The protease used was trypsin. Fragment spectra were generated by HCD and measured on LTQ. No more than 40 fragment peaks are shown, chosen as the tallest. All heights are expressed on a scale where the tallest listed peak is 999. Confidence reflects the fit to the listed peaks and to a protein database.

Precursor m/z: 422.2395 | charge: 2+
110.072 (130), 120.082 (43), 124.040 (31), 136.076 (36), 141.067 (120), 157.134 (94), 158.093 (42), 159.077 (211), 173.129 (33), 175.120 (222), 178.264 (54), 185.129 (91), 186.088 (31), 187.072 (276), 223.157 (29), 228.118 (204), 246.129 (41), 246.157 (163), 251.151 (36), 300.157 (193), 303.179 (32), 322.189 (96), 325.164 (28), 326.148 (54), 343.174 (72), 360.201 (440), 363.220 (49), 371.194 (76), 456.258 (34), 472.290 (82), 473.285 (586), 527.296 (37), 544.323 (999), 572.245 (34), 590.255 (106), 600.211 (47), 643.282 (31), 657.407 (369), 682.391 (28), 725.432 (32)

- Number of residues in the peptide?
  8 residues in total.

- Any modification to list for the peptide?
  No reportable modification.

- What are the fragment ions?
  175.120 (y1 +R), 303.179 (y2 +Q), 360.201 (y3 +G), 473.285 (y4 +I), 544.323 (y5 +A), 657.407 (y6 +I), 187.072 (b2 +GE), 300.157 (b3 +I), 371.194 (b4 +A), 158.093 (y1-17), 343.174 (y3-17), 456.258 (y4-17), 527.296 (y5-17), 159.077 (a2), 157.134 (IA-28 internal), 185.129 (IA internal), 186.088 (GQ internal)

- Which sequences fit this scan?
  GEIAIGQR, very high, 99%